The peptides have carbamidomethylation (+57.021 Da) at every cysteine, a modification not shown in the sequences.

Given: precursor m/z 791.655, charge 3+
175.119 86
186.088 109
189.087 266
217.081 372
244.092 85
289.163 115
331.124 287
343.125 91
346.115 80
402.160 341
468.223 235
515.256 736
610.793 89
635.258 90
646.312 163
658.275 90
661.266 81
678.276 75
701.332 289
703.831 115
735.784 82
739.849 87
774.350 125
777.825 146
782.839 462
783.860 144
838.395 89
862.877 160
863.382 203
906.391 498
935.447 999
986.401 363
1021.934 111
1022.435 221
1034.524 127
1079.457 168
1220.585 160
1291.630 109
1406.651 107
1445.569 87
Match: SENACSCSADAGEVPHWPENR
Match confidence: confident
Modified residues: only the fixed ones
Chemical formula: C95H141N31O37S2
Bonds covered: 15 of 20
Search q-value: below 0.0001
Organism: Cricetulus griseus
Residues whose order the peaks leave open: S1-E2, C7-A9, G12-E13, P18-E19
Peak assignments:
175.119 86 y1
186.088 109 internal NA
189.087 266 a2
217.081 372 b2
244.092 85 internal EN
289.163 115 y2
331.124 287 b3
343.125 91 unassigned
346.115 80 internal NAC
402.160 341 b4
468.223 235 y7 2+
515.256 736 y4
610.793 89 y10 2+
635.258 90 unassigned
646.312 163 y11 2+
658.275 90 unassigned
661.266 81 unassigned
678.276 75 unassigned
701.332 289 y5
703.831 115 y12 2+
735.784 82 unassigned
739.849 87 unassigned
774.350 125 y14-NH3 2+
777.825 146 unassigned
782.839 462 unassigned
783.860 144 unassigned
838.395 89 y6
862.877 160 y15 2+
863.382 203 y15 2+ M+1
906.391 498 y16 2+
935.447 999 y7
986.401 363 y17 2+
1021.934 111 y18 2+
1022.435 221 y18 2+ M+1
1034.524 127 y8
1079.457 168 unassigned
1220.585 160 y10
1291.630 109 y11
1406.651 107 y12
1445.569 87 unassigned

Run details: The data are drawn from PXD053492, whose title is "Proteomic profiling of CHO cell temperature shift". Sampled organism(s): Cricetulus griseus. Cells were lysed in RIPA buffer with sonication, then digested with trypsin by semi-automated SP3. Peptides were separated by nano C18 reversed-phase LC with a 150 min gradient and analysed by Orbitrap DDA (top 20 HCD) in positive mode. Digestion: trypsin. The instrument was Orbitrap Eclipse, and the fragmentation method was HCD.